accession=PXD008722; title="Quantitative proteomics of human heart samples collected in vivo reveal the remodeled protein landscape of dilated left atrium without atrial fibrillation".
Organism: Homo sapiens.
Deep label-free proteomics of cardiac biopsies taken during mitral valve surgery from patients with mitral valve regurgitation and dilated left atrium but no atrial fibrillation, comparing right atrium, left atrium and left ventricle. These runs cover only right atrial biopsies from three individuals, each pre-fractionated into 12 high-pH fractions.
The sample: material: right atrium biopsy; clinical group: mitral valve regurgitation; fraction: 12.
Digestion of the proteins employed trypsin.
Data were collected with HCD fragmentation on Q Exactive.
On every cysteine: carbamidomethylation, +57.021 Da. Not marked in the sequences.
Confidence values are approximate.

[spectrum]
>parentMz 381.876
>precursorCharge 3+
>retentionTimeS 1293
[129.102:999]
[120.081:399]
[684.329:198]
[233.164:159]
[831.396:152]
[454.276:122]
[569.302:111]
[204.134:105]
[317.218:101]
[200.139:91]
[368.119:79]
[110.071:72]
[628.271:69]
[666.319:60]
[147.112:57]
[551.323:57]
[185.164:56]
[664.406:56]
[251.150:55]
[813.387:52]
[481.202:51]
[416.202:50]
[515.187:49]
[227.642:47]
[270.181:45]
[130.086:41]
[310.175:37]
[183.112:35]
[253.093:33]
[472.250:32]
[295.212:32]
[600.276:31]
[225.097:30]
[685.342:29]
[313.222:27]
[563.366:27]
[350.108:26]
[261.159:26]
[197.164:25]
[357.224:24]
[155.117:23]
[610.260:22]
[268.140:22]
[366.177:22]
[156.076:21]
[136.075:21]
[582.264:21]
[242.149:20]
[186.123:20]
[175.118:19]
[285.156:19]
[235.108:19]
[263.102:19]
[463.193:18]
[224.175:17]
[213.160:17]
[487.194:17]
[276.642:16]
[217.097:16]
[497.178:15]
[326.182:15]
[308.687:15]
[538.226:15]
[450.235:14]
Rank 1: AKLFDN(deam)HLGK
Probability: 0.99
Calculated monoisotopic mass: 1142.6084 Da
Intensity explained: 80%
Bond coverage: 8 of 9
Protein's organism: Homo sapiens
Observed mass: 1142.606 Da
Order not fixed by the main ion series: A1-K2
Interpreted peaks: y1-H2O = 129.102, immonium F = 120.081, y6 = 684.329, LF-CO internal = 233.164, y7 = 831.396, y4 = 454.276, y5 = 569.302, y2 = 204.134, y3 = 317.218, b2 = 200.139, DN(deam)H internal = 368.119, immonium H = 110.071, y6-H2O = 666.319, y1 = 147.112, HL internal = 251.150, y7-H2O = 813.387, DN(deam)HL internal = 481.202, y7 2+ = 416.202, FDN(deam)H internal = 515.187, y4 2+ = 227.642, y1-NH3 = 130.086, b2-NH3 = 183.112, N(deam)H internal = 253.093, b3-H2O = 295.212, N(deam)H-CO internal = 225.097, b3 = 313.222, LF internal = 261.159, N(deam)HL internal = 366.177, y2-H2O = 186.123, y5 2+ = 285.156, FD-CO internal = 235.108, FD internal = 263.102, y5-NH3 2+ = 276.642